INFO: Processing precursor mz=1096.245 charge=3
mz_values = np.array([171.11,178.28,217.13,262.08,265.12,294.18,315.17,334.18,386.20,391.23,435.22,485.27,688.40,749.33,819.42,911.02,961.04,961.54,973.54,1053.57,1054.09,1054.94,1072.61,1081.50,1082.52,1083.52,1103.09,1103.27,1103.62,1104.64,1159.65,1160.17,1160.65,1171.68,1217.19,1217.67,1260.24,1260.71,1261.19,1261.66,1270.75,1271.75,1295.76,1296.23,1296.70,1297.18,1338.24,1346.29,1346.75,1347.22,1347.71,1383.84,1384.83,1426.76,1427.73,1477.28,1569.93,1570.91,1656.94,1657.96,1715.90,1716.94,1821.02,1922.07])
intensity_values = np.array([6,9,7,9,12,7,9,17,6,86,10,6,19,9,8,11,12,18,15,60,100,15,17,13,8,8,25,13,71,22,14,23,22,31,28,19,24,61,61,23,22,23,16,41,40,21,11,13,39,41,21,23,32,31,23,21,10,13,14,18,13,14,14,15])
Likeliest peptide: unknown

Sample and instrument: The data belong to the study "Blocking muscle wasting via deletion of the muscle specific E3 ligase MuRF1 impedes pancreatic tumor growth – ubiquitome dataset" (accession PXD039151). The sample was sourced from Mus musculus. Sample conditions: material: tibialis anterior muscle (pooled); extract: diGly (K-ε-GG) ubiquitin remnant peptide enrichment. Protease: trypsin. Note that the data were acquired on Orbitrap Fusion Lumos with HCD fragmentation.